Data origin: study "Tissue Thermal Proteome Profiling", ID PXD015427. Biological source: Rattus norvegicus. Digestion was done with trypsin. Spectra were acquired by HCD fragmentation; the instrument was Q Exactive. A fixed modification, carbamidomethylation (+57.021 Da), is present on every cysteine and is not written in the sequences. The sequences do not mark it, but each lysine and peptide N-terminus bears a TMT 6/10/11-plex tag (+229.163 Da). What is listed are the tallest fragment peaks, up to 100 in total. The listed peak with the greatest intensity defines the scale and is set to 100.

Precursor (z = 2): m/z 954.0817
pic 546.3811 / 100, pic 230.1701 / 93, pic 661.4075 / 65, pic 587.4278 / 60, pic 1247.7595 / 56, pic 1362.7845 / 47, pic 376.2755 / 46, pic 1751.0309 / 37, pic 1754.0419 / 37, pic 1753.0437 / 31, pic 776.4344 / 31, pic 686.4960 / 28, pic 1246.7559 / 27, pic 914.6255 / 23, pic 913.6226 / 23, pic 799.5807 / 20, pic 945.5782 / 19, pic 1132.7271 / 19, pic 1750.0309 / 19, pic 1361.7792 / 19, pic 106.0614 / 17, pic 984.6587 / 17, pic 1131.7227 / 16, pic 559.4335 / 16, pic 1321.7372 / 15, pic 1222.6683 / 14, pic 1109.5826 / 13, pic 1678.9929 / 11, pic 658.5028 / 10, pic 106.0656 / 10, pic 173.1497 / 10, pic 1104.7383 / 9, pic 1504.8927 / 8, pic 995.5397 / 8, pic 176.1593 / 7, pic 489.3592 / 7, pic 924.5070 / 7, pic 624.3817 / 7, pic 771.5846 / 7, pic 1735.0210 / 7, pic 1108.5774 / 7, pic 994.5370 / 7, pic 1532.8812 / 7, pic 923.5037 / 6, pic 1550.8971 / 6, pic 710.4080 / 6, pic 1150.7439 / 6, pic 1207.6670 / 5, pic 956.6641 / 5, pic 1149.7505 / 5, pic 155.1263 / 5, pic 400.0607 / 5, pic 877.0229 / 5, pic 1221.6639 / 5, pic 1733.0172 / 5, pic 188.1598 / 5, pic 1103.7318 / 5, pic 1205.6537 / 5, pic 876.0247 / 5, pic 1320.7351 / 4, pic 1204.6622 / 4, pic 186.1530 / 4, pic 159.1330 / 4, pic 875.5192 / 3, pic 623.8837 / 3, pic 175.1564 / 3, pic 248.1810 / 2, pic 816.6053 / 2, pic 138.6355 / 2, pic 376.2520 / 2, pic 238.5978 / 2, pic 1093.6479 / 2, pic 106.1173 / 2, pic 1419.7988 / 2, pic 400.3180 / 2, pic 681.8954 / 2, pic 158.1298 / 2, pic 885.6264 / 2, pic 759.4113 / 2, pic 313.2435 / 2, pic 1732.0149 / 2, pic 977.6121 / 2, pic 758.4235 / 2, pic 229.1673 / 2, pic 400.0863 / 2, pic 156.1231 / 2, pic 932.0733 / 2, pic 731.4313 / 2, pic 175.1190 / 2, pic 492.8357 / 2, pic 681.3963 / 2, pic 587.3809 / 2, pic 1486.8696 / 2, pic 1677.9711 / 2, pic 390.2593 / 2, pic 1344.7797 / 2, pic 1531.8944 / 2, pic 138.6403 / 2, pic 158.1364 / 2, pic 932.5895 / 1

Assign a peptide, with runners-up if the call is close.
KVINAFDDGLK - firm, 99%

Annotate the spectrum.
230.1701 cleaved tag, 376.2755 y1, 489.3592 y2, 492.8357 b5++, 546.3811 y3, 559.4335 a1, 587.4278 b1, 623.8837 b7++, 658.5028 a2, 661.4075 y4, 681.3963 b8++, 681.8954 b8++ iso1, 686.4960 b2, 758.4235 y5-H2O, 759.4113 y5-NH3, 771.5846 a3, 776.4344 y5, 799.5807 b3, 885.6264 a4, 913.6226 b4, 914.6255 b4 iso1, 923.5037 y6, 924.5070 y6 iso1, 956.6641 a5, 984.6587 b5, 994.5370 y7, 995.5397 y7 iso1, 1103.7318 a6, 1108.5774 y8, 1131.7227 b6, 1132.7271 b6 iso1, 1221.6639 y9, 1246.7559 b7, 1320.7351 y10, 1361.7792 b8, 1531.8944 b10

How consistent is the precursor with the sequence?
Error -0.4 ppm vs. calculated m/z 954.0821.

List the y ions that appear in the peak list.
y1, y2, y3, y4, y5, y6, y7, y8, y9 and y10.

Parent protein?
Globin a1 (Hbb-b1, Q62669), residues 67 to 77 (other genes whose proteins hold it: 2).

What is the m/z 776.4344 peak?
The ion observed at m/z 776.4344 is y5. It represents the last 5 residues (DDGLK), charge 1+.